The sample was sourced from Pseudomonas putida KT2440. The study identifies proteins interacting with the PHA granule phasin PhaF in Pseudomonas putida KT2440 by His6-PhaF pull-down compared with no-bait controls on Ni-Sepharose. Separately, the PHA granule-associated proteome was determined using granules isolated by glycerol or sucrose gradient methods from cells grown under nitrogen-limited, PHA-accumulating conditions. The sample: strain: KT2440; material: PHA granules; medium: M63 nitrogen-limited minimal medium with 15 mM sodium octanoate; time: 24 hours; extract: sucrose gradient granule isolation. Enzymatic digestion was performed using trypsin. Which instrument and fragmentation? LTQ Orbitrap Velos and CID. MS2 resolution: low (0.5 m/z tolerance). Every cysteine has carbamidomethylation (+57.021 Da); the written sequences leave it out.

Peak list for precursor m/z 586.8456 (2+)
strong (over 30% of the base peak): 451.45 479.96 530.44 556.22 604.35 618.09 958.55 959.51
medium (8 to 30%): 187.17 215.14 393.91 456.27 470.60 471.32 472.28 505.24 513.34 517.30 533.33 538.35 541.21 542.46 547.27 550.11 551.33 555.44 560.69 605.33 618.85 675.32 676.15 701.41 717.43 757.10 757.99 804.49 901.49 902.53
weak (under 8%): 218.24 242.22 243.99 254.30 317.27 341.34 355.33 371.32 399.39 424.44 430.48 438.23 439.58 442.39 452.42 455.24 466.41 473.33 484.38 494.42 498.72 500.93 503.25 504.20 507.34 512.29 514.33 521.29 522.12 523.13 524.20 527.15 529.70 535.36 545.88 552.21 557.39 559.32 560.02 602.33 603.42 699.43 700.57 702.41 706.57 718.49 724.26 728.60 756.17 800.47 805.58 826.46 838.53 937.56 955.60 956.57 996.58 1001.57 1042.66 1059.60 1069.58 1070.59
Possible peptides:
1. LTGPSLSSLVAK (prob. 99%)
PTMs: none
Chemical formula: C52H93N13O17
Mass error: -3.9 ppm
Matched intensity: 53%
Bonds covered: 9 of 11
Protein: Imelysin-like domain-containing protein (PP_0913, Q88PD7)
Residues the ladder does not order: S8-L9, A11-K12
Fragment annotation: 218.24 = y2, 317.27 = y3, 517.30 = y5, 604.35 = y6, 717.43 = y7, 804.49 = y8, 901.49 = y9, 451.45 = y9(2+), 958.55 = y10, 479.96 = y10(2+), 1059.60 = y11, 530.44 = y11(2+), 215.14 = b2, 456.27 = b5, 955.60 = b10, 699.43 = y7-H2O, 393.91 = y8-H2O(2+), 438.23 = b5-H2O, 551.33 = b6-H2O, 838.53 = b9-H2O, 937.56 = b10-H2O, 187.17 = a2, 552.21 = b6-H2O isotope, 605.33 = y6 isotope, 718.49 = y7 isotope, 805.58 = y8 isotope, 902.53 = y9 isotope, 959.51 = y10 isotope